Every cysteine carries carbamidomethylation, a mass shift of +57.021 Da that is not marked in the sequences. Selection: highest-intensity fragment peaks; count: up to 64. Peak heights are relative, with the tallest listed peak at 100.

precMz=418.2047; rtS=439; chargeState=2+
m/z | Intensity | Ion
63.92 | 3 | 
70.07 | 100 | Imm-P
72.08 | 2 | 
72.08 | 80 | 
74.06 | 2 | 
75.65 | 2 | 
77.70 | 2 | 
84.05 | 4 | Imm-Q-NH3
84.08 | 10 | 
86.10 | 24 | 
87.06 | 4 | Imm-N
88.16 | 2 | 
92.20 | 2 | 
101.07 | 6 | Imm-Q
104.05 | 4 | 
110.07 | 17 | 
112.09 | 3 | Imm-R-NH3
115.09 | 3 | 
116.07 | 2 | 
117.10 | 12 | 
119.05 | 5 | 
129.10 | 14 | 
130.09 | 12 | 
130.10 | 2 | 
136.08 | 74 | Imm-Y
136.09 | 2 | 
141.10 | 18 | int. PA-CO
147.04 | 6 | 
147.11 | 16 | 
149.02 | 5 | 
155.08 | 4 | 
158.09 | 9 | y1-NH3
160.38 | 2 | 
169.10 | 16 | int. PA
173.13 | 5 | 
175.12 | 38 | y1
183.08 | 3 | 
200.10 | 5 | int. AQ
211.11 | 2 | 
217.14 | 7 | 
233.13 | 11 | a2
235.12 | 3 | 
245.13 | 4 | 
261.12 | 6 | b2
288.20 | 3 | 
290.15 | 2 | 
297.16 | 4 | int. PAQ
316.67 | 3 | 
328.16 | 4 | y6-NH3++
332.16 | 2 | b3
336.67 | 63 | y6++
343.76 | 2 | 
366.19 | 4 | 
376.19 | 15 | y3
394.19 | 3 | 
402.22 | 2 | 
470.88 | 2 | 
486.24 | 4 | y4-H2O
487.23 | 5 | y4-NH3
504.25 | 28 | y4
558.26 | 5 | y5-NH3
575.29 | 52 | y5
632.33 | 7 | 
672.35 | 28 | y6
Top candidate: YPAQSNR
Posterior probability: 90%
Chemical formula: C35H54N12O12
Theoretical neutral mass: 834.3984 Da
Precursor mass error: -4.3 ppm
Intensity explained: 64%
Residues whose order the peaks leave open: S5-N6

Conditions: Proteins were proteolysed with trypsin. Tandem mass spectra were obtained by HCD.